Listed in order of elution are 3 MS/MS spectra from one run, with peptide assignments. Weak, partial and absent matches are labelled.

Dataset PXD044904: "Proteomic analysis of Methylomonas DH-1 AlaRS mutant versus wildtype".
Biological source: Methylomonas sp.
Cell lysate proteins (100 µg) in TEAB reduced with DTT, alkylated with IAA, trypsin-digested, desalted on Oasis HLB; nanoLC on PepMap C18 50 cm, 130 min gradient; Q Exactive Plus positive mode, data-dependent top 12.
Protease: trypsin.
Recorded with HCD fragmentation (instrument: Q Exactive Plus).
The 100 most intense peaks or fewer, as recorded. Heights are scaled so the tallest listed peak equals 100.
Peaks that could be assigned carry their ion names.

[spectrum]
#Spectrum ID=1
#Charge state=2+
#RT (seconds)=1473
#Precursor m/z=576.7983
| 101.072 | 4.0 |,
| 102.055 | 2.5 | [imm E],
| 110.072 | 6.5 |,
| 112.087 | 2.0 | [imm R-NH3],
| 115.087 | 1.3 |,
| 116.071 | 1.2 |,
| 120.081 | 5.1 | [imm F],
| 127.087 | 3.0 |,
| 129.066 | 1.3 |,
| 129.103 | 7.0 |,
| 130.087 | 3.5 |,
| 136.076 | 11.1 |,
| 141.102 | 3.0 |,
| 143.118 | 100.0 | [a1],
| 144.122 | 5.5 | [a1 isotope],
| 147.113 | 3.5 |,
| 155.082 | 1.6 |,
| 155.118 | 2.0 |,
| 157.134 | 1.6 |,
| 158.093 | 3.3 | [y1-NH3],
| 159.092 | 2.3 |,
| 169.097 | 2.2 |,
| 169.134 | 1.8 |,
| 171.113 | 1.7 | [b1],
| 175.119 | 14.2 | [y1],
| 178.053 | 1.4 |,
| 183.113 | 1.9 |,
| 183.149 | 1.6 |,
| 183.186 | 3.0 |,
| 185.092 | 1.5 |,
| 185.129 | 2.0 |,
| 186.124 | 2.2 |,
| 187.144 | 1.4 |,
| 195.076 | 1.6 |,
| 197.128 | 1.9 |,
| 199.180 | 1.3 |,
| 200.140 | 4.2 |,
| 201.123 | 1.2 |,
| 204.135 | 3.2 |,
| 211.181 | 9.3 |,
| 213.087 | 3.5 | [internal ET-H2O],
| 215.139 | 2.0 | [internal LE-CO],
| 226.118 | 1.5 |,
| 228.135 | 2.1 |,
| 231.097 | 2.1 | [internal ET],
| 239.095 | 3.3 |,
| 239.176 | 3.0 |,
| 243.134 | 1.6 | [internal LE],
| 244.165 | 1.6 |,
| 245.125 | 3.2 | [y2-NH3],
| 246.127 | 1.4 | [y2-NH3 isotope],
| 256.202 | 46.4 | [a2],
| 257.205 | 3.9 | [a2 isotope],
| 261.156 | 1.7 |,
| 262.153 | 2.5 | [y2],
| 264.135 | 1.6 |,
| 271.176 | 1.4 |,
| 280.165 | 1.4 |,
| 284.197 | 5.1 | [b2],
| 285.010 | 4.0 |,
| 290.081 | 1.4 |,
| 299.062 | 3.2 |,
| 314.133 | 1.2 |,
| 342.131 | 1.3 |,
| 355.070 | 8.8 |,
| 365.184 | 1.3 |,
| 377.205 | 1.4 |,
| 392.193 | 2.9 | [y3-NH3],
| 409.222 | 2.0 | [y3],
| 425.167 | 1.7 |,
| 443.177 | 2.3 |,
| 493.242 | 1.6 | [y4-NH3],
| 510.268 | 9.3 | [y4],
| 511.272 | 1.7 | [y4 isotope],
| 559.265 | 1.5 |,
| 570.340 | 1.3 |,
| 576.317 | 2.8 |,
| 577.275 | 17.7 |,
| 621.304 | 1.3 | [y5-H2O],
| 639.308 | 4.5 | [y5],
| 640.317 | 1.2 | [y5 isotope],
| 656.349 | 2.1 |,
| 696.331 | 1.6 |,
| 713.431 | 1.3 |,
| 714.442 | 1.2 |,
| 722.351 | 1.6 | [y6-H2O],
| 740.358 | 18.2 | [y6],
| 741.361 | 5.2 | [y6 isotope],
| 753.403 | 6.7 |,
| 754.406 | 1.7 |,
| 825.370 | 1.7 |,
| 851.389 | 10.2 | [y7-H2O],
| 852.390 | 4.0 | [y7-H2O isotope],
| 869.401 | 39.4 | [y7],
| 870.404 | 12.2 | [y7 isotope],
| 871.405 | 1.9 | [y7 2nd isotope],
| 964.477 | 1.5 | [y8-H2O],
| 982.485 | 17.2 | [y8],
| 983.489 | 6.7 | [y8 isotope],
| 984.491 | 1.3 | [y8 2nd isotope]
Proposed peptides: {"[+57.0215]-LLETETFSR": "90%"}
Mass error: -0.2 ppm | Matched intensity: 66% | Cleavages seen: 8 of 8

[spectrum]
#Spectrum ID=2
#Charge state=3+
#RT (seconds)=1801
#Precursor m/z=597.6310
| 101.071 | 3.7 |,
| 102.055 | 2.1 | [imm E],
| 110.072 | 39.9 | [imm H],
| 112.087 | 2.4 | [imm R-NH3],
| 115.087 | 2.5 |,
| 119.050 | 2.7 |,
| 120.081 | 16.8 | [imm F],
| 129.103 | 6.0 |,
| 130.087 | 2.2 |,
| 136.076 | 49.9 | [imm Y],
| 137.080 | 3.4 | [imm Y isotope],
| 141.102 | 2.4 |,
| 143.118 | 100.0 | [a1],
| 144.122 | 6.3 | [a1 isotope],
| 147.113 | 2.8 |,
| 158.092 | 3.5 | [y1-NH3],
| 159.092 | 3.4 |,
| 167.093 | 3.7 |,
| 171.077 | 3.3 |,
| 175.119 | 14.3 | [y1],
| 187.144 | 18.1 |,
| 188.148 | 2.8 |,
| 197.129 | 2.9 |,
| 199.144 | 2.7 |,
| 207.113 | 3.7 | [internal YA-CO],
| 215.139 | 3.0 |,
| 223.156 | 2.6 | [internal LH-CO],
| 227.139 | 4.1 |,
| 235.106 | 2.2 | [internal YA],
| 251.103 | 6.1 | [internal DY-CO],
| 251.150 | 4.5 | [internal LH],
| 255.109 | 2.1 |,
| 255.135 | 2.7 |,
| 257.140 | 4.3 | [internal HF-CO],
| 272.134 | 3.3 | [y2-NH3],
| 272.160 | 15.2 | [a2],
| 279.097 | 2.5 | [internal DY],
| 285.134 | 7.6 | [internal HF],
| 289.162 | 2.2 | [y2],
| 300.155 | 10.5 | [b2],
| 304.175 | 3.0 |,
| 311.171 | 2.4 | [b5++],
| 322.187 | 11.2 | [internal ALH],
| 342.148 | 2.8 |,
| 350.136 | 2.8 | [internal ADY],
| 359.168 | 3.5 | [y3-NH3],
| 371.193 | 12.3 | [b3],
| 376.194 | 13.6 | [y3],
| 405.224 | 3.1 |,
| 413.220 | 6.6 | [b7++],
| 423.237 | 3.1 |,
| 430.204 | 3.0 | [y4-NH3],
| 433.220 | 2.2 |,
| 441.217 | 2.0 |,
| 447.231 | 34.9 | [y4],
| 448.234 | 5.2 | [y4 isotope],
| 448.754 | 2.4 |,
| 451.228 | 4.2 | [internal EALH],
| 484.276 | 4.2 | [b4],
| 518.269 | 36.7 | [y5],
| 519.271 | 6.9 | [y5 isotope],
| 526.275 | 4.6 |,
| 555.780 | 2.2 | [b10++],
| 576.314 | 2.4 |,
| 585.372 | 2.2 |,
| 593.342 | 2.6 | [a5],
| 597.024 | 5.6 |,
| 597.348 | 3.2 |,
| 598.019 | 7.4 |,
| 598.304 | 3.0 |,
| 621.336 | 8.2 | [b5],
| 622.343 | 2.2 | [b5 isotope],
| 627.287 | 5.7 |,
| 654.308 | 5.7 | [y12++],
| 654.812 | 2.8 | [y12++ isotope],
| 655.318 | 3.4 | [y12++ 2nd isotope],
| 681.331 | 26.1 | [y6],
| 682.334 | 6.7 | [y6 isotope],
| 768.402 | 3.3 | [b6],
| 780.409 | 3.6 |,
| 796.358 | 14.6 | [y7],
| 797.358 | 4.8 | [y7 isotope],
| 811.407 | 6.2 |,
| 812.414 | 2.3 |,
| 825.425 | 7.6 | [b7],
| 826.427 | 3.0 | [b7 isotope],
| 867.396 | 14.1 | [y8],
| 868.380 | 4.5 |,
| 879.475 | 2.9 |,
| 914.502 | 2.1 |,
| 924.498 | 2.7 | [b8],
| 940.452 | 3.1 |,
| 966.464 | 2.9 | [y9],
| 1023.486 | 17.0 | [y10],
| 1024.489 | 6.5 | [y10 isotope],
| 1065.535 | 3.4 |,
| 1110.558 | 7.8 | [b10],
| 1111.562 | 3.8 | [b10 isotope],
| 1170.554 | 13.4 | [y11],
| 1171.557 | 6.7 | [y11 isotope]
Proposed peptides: {"[+57.0215]-LEALHFGVADYAASNR": "75%", "something else": "25%"}

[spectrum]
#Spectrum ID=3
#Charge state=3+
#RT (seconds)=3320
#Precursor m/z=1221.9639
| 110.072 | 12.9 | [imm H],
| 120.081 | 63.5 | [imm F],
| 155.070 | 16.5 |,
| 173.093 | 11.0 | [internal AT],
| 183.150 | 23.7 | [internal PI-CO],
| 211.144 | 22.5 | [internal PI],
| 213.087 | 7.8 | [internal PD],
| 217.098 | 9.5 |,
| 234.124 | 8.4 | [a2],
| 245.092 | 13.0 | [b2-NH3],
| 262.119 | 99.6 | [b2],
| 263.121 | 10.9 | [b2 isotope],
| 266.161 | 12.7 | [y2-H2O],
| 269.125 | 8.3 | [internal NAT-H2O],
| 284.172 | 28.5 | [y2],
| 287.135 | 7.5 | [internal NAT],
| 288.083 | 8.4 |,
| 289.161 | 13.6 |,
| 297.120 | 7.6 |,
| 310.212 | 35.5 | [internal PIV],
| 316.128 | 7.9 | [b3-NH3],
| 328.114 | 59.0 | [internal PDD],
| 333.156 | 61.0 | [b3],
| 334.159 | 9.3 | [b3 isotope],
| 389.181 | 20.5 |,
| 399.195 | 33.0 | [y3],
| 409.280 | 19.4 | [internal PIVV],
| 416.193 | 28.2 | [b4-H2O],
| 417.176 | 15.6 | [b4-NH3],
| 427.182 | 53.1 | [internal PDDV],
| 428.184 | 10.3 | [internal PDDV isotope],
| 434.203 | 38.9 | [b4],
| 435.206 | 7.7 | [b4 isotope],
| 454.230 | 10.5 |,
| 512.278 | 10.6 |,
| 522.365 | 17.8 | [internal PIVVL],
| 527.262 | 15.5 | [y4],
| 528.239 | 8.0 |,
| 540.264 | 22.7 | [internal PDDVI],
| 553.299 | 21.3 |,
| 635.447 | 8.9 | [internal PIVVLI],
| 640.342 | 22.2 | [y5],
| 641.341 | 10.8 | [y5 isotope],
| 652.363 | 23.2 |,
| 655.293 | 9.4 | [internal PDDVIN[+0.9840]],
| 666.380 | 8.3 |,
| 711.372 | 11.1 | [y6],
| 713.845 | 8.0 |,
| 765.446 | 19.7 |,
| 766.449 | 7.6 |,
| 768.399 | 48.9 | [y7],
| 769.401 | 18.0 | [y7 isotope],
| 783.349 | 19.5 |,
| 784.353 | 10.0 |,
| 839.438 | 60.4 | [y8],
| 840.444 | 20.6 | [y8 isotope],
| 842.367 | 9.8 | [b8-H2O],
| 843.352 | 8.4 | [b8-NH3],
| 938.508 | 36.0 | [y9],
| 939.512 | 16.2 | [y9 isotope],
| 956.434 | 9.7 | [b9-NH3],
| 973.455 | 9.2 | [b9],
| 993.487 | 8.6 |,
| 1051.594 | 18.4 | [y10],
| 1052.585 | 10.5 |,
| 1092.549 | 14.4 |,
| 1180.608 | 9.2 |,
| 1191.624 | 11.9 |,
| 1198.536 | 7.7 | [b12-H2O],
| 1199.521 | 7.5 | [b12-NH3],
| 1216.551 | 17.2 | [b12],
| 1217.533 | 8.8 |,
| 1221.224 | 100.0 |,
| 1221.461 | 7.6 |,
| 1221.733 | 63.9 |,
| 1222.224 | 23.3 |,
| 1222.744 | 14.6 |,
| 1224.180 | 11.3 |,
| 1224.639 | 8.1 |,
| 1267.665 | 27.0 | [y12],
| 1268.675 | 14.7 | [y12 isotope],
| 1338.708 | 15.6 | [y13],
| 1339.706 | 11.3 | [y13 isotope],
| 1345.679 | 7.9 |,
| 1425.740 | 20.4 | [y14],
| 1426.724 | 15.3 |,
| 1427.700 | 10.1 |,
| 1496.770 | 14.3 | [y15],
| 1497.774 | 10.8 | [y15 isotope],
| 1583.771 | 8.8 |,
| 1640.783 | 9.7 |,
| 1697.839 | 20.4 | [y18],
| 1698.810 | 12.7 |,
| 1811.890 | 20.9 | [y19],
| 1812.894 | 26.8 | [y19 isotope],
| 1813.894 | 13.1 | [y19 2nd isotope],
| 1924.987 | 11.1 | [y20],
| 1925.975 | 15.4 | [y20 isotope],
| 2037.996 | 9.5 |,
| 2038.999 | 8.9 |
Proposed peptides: {"FNATPDDVIN[+0.9840]GAPIVVLINGGSASASEIVAGALQDHK selected as M+2": "90%"}
Matched intensity: 69% | Cleavages seen: 21 of 36